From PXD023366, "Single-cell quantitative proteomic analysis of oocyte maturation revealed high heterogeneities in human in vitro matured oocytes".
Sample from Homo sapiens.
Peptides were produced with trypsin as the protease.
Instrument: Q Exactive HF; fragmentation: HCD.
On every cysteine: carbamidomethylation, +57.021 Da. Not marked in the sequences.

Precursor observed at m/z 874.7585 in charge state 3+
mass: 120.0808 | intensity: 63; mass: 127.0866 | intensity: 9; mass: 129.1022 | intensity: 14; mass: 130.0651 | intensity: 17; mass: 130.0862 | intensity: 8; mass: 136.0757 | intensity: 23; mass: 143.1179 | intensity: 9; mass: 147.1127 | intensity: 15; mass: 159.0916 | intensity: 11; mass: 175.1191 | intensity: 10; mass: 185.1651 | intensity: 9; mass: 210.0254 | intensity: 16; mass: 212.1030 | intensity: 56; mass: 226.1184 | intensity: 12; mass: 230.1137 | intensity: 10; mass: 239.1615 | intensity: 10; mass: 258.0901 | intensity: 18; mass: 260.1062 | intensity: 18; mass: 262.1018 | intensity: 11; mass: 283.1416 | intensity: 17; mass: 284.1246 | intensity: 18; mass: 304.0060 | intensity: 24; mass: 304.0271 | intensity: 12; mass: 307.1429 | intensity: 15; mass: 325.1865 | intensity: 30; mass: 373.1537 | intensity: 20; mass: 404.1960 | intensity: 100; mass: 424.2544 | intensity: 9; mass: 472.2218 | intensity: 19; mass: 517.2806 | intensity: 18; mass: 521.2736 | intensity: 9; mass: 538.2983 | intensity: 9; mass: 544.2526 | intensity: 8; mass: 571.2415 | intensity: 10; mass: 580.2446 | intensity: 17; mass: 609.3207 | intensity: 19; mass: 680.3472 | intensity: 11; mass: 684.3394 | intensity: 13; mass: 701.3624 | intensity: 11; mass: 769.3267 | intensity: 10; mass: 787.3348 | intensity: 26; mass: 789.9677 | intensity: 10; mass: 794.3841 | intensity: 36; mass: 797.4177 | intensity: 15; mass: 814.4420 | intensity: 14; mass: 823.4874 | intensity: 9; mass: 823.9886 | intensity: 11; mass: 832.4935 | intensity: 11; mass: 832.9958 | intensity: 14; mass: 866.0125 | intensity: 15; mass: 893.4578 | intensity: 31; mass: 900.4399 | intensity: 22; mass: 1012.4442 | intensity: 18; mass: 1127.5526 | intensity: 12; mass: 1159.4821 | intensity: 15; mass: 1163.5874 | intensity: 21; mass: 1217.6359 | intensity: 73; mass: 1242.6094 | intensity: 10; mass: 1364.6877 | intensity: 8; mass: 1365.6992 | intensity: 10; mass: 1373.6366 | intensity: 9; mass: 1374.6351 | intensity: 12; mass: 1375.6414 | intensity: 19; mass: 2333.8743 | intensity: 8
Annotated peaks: 147.1127 [y1]; 307.1429 [y2]; 404.1960 [y3]; 517.2806 [y4]; 680.3472 [y5]; 794.3841 [y6]; 893.4578 [y7]; 1217.6359 [y10]; 609.3207 [y10²⁺]; 230.1137 [b3]; 544.2526 [b6]; 787.3348 [b8]; 1012.4442 [b10]; 1159.4821 [b11]; 129.1022 [y1-H2O]; 130.0862 [y1-NH3]; 212.1030 [b3-H2O]; 283.1416 [b4-H2O]; 769.3267 [b8-H2O]; 226.1184 [PQ internal]; 258.0901 [PC internal]; 325.1865 [PNI internal]; 373.1537 [PQM(+15.99) internal]; 424.2544 [PNIV internal]; 472.2218 [PQM(+15.99)V internal]; 538.2983 [PNIVN internal]; 701.3624 [PNIVNY internal]; 120.0808 [Imm-F]; 136.0757 [Imm-Y]; 159.0916 [Imm-W]
Peptide candidates:
1. AGTAGWNEPQM(+15.99)VFPNIVNYLPCK | almost certain, 99%
Calculated mass: 2621.2407 Da | Error: +5.0 ppm | Explained intensity: 62% | Bond coverage: 13 of 22 | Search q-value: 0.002 | From protein: Actin-like protein 8 (ACTL8, Q9H568) | Neutral mass: 2621.254 Da | Residues the ladder does not order: A1-T3, A4-W6, N7-E8, P9-Q10, V12-F13, P14-I16